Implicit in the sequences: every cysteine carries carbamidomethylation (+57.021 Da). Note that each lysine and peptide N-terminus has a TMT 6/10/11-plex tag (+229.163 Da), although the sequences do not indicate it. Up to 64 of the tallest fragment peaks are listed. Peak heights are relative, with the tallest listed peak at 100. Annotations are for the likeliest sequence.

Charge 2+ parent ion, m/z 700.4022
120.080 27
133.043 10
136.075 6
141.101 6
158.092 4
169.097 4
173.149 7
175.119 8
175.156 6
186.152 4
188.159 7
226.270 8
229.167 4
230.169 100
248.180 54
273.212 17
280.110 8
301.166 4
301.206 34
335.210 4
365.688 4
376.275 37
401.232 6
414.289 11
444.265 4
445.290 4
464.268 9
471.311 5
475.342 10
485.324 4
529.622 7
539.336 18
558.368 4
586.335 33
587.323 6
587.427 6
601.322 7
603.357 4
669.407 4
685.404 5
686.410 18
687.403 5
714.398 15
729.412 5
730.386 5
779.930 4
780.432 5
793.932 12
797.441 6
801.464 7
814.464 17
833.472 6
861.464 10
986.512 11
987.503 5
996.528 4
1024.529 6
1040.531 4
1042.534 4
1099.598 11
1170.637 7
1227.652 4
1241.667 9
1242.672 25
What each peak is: 230.169 [whole tag], 376.275 [y1], 301.206 [b1], 586.335 [b4], 120.080 [Imm-F], 539.336 [y2], 686.410 [y3], 814.464 [y4], 273.212 [a1], 714.398 [b5], 1099.598 [y7], 986.512 [y6], 414.289 [b2], 861.464 [b6], 833.472 [a6], 136.075 [Imm-Y], 1024.529 [b7], 797.441 [y4-NH3], 471.311 [b3], 996.528 [a7]
Match: ALGDQFYK - confident
Elemental formula: C60[13C]8H104N12[15N]2O17
Theoretical neutral mass: 1398.7913 Da
Mass error: -1.0 ppm
Cleavages seen: 7 of 7
Protein: Zinc finger protein DPF3 (DPF3, Q92784)
Location: 11-18
Species: Homo sapiens
Stretches of unproven order: none

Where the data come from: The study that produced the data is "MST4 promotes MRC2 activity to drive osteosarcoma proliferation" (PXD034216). The sample derives from Homo sapiens. Sample conditions: strain: SaOS-2; material: osteosarcoma cells; tmt mix: MST4 overexpression and empty vector control, three replicates each. Peptides were produced with trypsin as the protease. The fragmentation method was HCD, and the measurements were made on Orbitrap Fusion.